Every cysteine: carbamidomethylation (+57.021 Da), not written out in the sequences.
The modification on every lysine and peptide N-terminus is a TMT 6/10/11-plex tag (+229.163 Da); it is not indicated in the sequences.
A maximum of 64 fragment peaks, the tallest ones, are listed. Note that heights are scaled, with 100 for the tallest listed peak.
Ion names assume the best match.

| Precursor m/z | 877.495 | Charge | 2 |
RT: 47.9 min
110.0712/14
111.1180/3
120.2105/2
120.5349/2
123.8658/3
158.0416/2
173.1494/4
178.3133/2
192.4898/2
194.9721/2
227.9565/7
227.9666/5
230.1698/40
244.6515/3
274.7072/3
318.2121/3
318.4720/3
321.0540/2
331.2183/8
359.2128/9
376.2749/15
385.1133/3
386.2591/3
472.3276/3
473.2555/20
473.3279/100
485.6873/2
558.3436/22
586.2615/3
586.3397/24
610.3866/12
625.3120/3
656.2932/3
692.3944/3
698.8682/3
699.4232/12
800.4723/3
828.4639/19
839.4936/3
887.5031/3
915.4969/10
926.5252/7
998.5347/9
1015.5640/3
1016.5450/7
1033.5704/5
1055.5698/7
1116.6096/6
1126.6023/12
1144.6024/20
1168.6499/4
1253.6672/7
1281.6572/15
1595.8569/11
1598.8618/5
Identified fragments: {"Imm-H": 110.07, "tag ion": 230.17, "a1+": 331.22, "b1+": 359.21, "y1+": 376.27, "b2+": 473.26, "y2+": 473.33, "a3+": 558.34, "b3+": 586.34, "y3+": 610.39, "b4+": 699.42, "a5+": 800.47, "b5+": 828.46, "y5+": 839.49, "a6+": 887.50, "b6+": 915.50, "y6+": 926.53, "b7-H2O+": 998.53, "b7+": 1016.55, "y7+": 1055.57, "a8+": 1116.61, "b8-H2O+": 1126.60, "b8+": 1144.60, "y8+": 1168.65, "a9+": 1253.67, "b9+": 1281.66}
Best match: ENIIESTQHPK (0.99)
PTMs: only the fixed ones; Formula: C71[13C]8H130N18[15N]2O24; Intensity explained: 81%; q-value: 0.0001; From protein: Titin (sls, Q9I7U4); Organism: Drosophila melanogaster; Precursor neutral mass: 1752.975 Da; Order taken from the database: none

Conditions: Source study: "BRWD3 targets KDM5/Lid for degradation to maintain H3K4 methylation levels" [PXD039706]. Organism of origin: Drosophila melanogaster. Sample details: material: embryos; time: 18-24 h after egg laying; extract: anti-HA immunoprecipitation; mixed conditions: BRWD3-HA IP and Oregon-R control IP, 3 replicates each. Digestion was done with trypsin. Mass spectrometer Orbitrap Fusion, fragmentation HCD.